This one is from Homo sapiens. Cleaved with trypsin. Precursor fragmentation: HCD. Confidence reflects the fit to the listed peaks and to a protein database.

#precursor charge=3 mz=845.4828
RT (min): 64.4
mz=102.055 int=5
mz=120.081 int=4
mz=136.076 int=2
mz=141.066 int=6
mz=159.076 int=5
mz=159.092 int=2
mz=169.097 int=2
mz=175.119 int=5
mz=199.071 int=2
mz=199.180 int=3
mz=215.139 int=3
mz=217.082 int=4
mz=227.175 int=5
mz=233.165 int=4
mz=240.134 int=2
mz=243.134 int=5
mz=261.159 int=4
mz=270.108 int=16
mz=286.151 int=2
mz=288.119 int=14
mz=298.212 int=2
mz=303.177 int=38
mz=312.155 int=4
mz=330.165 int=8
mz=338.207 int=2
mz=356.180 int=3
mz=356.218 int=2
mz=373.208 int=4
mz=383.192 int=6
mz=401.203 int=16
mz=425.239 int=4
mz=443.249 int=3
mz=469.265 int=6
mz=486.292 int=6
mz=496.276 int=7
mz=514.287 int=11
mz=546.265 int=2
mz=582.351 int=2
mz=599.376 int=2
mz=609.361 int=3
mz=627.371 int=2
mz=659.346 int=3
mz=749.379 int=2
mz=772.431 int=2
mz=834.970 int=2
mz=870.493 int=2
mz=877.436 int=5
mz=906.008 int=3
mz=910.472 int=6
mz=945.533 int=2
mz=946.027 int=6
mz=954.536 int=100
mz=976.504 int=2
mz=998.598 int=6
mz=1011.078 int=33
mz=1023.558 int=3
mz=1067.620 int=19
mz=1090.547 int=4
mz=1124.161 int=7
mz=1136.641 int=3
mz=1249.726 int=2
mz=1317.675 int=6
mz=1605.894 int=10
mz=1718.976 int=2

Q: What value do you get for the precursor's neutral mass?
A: 2533.427 Da = 3 × (m/z − 1.00728).

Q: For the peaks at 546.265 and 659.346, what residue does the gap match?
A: The gap is 113.081, which matches leucine or isoleucine (L/I), residue mass 113.084.

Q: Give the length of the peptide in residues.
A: Residues: 23.

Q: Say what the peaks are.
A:
* 175.119 = y1 +R
* 303.177 = y2 +Q
* 546.265 = y4 +QD
* 659.346 = y5 +L
* 772.431 = y6 +L
* 998.598 = y8 +LL
* 834.970 = y14 2+
* 870.493 = y15 2+ +A
* 906.008 = y16 2+ +A
* 954.536 = y17 2+ +P
* 1011.078 = y18 2+ +L
* 1067.620 = y19 2+ +L
* 1124.161 = y20 2+ +L
* 159.076 = b2 +AS
* 288.119 = b3 +E
* 401.203 = b4 +L
* 514.287 = b5 +L
* 627.371 = b6 +L
* 286.151 = y2-NH3
* 945.533 = y17-H2O 2+
* 946.027 = y17-NH3 2+
* 141.066 = b2-H2O
* 270.108 = b3-H2O
* 383.192 = b4-H2O
* 496.276 = b5-H2O
* 609.361 = b6-H2O
* 373.208 = a4
* 486.292 = a5
* 599.376 = a6
* 169.097 = int. PA
* 199.071 = int. SE-H2O
* 199.180 = int. LL-CO
* 215.139 = int. EL-CO
* 217.082 = int. SE
* 227.175 = int. LL
* 240.134 = int. PAA
* 243.134 = int. EL
* 312.155 = int. SEL-H2O
* 330.165 = int. SEL
* 338.207 = int. ELL-H2O
* 356.218 = int. ELL
* 443.249 = int. SELL
* 102.055 = imm E

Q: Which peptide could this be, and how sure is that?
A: ASELLLPAAASLRQDLLLLQDQR, probability 0.99

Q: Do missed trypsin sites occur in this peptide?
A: 1 left uncut: after R13.

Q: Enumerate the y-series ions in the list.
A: y1, y2, y4, y5, y6, y8, y14, y15, y16, y17, y18, y19 and y20.

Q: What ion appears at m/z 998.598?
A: Peak m/z 998.598 -> y8: the last 8 residues (LLLLQDQR), charge 1+.